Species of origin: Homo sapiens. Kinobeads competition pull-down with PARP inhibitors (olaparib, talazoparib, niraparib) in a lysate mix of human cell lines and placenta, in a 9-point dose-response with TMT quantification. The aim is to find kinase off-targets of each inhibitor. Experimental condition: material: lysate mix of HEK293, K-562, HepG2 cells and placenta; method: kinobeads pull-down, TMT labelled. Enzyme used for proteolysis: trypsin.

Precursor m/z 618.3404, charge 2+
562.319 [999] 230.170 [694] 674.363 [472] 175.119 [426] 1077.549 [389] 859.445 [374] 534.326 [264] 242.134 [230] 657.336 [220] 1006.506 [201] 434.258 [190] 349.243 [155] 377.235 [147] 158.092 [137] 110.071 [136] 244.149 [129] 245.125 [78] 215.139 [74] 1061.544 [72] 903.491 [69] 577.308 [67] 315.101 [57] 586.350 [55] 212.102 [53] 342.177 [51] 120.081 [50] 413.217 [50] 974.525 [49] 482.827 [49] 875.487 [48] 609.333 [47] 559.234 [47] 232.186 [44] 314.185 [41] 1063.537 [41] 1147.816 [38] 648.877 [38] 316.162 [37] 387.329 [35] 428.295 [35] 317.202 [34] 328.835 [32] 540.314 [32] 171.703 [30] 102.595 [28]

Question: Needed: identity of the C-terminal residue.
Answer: Arginine (R)

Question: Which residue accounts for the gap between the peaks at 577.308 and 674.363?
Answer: A gap of 97.055 fits proline (P), residue mass 97.053.

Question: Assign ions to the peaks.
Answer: y1 175.12, y5 577.31, y6 674.36, y8 859.45, b1 377.24, b2 434.26, b3 562.32, b6 903.49, b7 974.53, b8 1061.54, y1-NH3 158.09, y2-NH3 245.13, y3-NH3 316.16, y6-NH3 657.34, a1 349.24, a3 534.33, prec-H2O++ 609.33, int PPFA 413.22, Imm-F 120.08, intact tag 230.17

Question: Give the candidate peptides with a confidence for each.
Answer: [TMT6plex]-FGQPPFASR
Confidence: near certain, 99%

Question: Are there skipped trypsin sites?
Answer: None present.

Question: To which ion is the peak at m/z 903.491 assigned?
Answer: The peak at m/z 903.491 comes from b6, that is, the first 6 residues (FGQPPF), charge 1+.

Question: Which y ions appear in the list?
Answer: y1, y5, y6 and y8.